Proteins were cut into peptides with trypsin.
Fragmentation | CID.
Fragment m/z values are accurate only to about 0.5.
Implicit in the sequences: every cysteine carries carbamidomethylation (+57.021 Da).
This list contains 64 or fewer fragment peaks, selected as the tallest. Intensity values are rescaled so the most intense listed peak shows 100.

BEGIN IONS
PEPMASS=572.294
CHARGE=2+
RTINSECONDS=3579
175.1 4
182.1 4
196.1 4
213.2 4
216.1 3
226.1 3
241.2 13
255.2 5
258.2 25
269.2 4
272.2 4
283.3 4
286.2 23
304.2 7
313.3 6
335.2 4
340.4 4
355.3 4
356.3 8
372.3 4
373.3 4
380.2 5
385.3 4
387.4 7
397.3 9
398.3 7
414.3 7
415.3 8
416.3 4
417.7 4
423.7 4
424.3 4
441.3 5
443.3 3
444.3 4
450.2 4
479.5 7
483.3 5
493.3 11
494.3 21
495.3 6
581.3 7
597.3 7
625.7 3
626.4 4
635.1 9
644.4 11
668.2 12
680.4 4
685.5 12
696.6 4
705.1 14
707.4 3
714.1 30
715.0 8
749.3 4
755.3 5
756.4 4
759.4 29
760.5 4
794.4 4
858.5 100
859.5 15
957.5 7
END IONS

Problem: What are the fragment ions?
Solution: y6 = 644.4, y7 +D = 759.4, y7²⁺ = 380.2, y8 +V = 858.5, y9 +V = 957.5, b2 +WV = 286.2, b3 +V = 385.3, b6 +DNA = 685.5, y4-H2O = 441.3, y6-H2O = 626.4, b5-NH3 = 597.3, a2 = 258.2, y7 13C = 760.5, y8 13C = 859.5

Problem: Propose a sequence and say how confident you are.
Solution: {"WVVDNAPQSK": 0.99}